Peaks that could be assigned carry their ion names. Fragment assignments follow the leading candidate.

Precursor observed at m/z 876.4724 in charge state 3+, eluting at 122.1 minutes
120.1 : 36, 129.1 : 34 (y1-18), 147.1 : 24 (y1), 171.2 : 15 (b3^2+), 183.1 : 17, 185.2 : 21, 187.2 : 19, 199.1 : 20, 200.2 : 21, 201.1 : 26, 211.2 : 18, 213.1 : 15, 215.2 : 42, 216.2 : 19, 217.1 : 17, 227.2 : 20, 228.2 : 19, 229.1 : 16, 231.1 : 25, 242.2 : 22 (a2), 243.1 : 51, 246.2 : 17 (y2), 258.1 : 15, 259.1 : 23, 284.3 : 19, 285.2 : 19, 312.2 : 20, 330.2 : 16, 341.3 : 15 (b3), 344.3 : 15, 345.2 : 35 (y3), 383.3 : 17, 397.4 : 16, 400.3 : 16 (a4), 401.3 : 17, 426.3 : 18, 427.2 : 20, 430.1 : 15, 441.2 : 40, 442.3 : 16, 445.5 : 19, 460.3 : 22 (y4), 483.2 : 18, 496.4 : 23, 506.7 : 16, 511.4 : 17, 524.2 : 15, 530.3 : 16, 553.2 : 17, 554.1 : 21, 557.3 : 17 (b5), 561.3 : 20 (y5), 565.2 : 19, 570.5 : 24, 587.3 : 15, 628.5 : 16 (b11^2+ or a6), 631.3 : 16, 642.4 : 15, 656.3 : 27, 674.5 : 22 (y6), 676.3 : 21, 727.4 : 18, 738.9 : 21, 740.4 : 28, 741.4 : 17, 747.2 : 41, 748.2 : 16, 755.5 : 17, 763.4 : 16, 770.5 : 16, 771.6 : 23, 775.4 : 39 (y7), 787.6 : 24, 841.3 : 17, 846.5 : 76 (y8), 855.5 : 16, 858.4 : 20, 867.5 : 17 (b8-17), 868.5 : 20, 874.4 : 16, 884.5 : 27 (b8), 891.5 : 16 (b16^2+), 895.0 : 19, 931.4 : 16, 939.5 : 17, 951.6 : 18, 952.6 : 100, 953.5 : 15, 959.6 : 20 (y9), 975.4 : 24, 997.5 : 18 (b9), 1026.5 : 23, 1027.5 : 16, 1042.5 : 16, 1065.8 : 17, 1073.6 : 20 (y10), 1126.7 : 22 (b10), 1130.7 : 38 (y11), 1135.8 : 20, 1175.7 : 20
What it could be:
#1 [Formyl]-LKASEVDLLEEELGNLATLTDVVK (30%)
#2 LKAS[Formyl]EVDLLEEELGNLATLTDVVK (20%)
#3 LK[Formyl]ASEVDLLEEELGNLATLTDVVK (15%)
#4 another sequence or form (35%)

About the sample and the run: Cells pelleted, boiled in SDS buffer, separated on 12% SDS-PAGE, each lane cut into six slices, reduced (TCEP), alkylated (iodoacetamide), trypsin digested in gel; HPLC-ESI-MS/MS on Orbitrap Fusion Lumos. Enzyme used for proteolysis: trypsin. Spectra were acquired on Orbitrap Fusion Lumos. Fragment tolerance: 0.5 m/z.